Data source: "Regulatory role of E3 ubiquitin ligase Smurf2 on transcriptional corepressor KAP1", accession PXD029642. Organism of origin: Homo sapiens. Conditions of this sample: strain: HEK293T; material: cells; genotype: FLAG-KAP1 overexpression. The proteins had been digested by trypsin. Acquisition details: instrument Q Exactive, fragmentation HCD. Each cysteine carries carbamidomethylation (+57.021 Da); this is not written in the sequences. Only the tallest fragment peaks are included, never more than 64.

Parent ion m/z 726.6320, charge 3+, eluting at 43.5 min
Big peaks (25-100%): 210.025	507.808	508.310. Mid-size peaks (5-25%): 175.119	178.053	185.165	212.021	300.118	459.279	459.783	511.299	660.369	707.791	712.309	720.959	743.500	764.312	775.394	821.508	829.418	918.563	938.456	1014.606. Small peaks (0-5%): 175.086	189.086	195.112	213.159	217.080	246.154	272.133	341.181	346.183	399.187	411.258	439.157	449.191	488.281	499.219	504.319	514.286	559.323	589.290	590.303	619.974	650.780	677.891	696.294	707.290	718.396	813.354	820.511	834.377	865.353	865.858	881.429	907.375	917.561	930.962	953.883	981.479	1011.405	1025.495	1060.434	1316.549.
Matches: {"RDFQCSSFRDDWECNR": "90%"}
Theoretical neutral mass: 2176.8803 Da
Precursor error: -2.8 ppm
Intensity explained: 11%
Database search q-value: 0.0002
Taxon: Homo sapiens
Ion assignments:
175.119 → y1
272.133 → b2
449.191 → y3
707.290 → b5
707.791 → b11 2+
720.959 → precursor-NH3 3+
764.312 → y5
865.353 → b13 2+
865.858 → b13 2+ 13C
953.883 → y14 2+